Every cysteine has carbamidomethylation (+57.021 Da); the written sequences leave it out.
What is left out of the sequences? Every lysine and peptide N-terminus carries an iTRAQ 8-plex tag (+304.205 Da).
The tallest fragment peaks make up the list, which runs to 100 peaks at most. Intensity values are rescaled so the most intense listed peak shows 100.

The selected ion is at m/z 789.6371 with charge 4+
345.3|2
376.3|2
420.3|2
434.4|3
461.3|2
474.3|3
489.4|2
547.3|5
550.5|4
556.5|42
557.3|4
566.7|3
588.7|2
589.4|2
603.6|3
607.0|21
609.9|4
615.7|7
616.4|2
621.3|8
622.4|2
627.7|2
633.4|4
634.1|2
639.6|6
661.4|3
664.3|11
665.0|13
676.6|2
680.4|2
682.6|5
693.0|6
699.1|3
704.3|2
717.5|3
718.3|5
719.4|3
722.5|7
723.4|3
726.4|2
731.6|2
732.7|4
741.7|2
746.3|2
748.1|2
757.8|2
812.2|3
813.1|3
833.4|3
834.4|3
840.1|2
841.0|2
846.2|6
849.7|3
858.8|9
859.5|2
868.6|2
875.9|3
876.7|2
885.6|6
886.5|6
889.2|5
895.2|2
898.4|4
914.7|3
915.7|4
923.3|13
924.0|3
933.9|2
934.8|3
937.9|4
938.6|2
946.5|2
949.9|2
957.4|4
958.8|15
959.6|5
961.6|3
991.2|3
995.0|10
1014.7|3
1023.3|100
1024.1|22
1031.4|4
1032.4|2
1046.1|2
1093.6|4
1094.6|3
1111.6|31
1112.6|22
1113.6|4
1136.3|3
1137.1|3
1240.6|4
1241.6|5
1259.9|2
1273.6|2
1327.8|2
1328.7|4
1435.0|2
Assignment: ALPNGRDALDGPSM(ox)EAEPEYTFEGLR, probability 99%
PTMs: oxidation on M14 | Calculated monoisotopic mass: 3154.5184 Da | Error: +0.3 ppm | Intensity explained: 51% | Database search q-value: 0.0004 | Order not fixed by the main ion series: P3-L9, G11-M14, P18-Y20, G24-R26
Explained peaks: 1023.3: b17++, 556.5: y9++, 1111.6: y9+, 1112.6: y9+ isotope, 607.0: b9++, 958.8: b16++, 923.3: b15++, 664.3: b10++, 858.8: b14++, 621.3: y5+, 722.5: y6+, 1093.6: y9-H2O+, 1240.6: y10+, 723.4: y6+ isotope, 474.3: y4+, 1327.8: b10+, 345.3: y3+, 622.4: y5+ isotope, 489.4: b2+, 376.3: b1+

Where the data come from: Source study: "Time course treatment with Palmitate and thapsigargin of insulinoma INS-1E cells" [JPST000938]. The analysed material came from Rattus rattus. Conditions of this sample: material: INS-1E insulinoma cells; strain: INS-1E. Proteins were cut into peptides with trypsin. Mass spectrometer: LTQ Orbitrap Velos. Fragmentation method: CID. Fragment tolerance: 0.5 m/z.